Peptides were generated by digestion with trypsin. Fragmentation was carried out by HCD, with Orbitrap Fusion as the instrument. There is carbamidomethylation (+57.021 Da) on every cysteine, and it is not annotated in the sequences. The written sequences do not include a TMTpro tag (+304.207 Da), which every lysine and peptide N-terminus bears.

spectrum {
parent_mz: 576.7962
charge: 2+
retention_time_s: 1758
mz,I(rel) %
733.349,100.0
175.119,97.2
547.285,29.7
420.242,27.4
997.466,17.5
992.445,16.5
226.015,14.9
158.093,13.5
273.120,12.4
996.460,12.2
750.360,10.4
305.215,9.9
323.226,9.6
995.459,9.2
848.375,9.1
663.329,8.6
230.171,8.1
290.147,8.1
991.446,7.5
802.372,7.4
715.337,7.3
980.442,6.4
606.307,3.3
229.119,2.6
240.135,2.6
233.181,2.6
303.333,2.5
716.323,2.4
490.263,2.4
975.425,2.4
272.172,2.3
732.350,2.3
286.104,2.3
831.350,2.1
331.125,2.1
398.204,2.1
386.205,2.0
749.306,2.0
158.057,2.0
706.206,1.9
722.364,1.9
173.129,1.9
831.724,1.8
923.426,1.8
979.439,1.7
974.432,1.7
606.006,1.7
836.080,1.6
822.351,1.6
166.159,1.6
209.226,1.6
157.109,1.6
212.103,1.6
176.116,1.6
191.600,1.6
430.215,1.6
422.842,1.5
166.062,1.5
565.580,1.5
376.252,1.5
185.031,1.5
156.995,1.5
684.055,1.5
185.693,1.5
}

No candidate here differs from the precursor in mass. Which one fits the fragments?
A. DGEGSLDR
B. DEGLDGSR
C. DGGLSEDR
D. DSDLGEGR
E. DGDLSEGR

Option A.

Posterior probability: 0.95
Fragment matches: y1-H2O+ (157.109), y1-NH3+ (158.093), y1+ (175.119), int. LD (229.119), y2-NH3+ (273.120), y2+ (290.147), intact tag (305.215), int. GEGS (331.125), y3-NH3+ (386.205), b1+ (420.242), y4+ (490.263), y5+ (547.285), b3+ (606.307), b4+ (663.329), y7-H2O+ (715.337), y7-NH3+ (716.323), a5+ (722.364), b5-H2O+ (732.350), y7+ (733.349), b5+ (750.360)